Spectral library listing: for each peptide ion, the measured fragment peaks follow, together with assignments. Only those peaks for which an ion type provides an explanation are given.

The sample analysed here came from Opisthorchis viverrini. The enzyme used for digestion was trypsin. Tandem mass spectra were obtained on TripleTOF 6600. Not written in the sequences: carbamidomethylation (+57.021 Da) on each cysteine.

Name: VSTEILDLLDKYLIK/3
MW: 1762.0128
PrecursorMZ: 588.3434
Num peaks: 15
147.113 10 y1
187.106 29 b2
187.145 10 y3++
243.133 7 internal EI
344.185 7 internal TEI
431.217 7 internal STEI
617.377 16 y10++
664.435 9 y5
738.434 15 y12++
823.466 17 y14-H2O++
892.560 10 y7
1233.732 8 y10
1346.831 37 y11
1576.918 100 y13
1663.953 70 y14
Reliability: almost certain, 99%

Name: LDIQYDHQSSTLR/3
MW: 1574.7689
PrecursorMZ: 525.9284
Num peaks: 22
201.122 21 a2
229.116 26 b2
242.148 4 internal IQ
342.199 3 b3
357.174 4 internal DIQ
452.257 3 b4-H2O
470.253 4 b4
476.284 3 y4
563.306 14 y5
608.785 13 y10-H2O++
665.328 3 y11-H2O++
665.821 4 y11-NH3++
691.381 9 y6
828.431 9 y7
943.458 7 y8
1088.503 7 y9-H2O
1106.533 54 y9
1217.552 35 y10-NH3
1234.585 51 y10
1347.666 100 y11
1444.663 12 y12-H2O
1462.685 91 y12
Reliability: almost certain, 99%

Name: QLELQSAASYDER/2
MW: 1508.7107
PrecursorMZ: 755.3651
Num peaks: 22
175.124 20 y1
214.158 18 a2
225.123 13 b2-NH3
242.153 33 b2
304.158 33 y2
353.188 24 b3-H2O
354.170 28 b3-NH3
371.195 38 b3
467.253 28 b4-NH3
484.277 22 b4
582.261 24 y4
595.305 21 b5-NH3
612.344 17 b5
669.295 57 y5
740.325 79 y6
746.352 100 p-H2O++
811.368 100 y7
898.386 83 y8
1009.431 40 y9-NH3
1026.443 39 y9
1268.596 72 y11
1381.660 24 y12
Reliability: almost certain, 99%